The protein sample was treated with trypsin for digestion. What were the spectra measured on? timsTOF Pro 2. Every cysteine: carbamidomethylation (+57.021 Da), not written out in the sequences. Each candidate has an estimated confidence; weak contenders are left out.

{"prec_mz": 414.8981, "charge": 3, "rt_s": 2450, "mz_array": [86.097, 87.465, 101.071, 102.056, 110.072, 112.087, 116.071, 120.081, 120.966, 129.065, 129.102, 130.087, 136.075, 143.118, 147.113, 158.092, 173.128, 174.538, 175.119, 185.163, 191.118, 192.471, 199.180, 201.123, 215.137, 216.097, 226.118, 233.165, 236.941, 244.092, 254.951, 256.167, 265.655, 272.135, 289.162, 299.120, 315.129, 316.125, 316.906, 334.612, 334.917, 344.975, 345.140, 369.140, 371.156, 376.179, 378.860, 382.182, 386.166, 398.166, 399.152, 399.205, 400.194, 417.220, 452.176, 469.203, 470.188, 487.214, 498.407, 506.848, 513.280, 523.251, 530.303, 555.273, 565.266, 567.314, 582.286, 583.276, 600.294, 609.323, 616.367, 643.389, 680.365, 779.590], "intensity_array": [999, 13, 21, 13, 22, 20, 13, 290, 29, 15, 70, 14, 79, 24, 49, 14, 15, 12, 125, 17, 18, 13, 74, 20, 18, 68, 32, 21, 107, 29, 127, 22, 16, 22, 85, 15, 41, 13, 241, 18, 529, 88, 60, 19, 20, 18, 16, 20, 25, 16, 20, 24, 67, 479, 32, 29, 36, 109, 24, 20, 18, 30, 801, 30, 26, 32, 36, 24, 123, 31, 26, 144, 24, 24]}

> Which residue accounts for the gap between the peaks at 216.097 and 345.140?
The observed gap, 129.043, agrees with the residue mass of glutamate (E), 129.043.

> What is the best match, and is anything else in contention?
1. TNEAALIIQNR (prob. 99%)

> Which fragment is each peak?
175.119 (y1+) | 289.162 (y2+) | 417.220 (y3+) | 530.303 (y4+) | 265.655 (y4++) | 643.389 (y5+) | 216.097 (b2+) | 345.140 (b3+) | 487.214 (b5+) | 600.294 (b6+) | 158.092 (y1-NH3+) | 272.135 (y2-NH3+) | 400.194 (y3-NH3+) | 513.280 (y4-NH3+) | 398.166 (b4-H2O+) | 399.152 (b4-NH3+) | 469.203 (b5-H2O+) | 470.188 (b5-NH3+) | 582.286 (b6-H2O+) | 583.276 (b6-NH3+) | 244.092 (internal-NE) | 256.167 (internal-AAL) | 315.129 (internal-NEA) | 386.166 (internal-NEAA) | 86.097 (imm L/I) | 101.071 (imm Q) | 102.056 (imm E) | 112.087 (imm R-NH3)

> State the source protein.
Uncharacterized protein (GSPATT00022425001, A0E1T7), residues 52 to 62; it is shared, with other genes numbering 3.

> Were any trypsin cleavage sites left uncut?
No missed cleavages.

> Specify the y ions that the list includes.
y1, y2, y3, y4 and y5.

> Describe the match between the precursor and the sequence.
The expected m/z is 414.8982, making the error -0.3 ppm.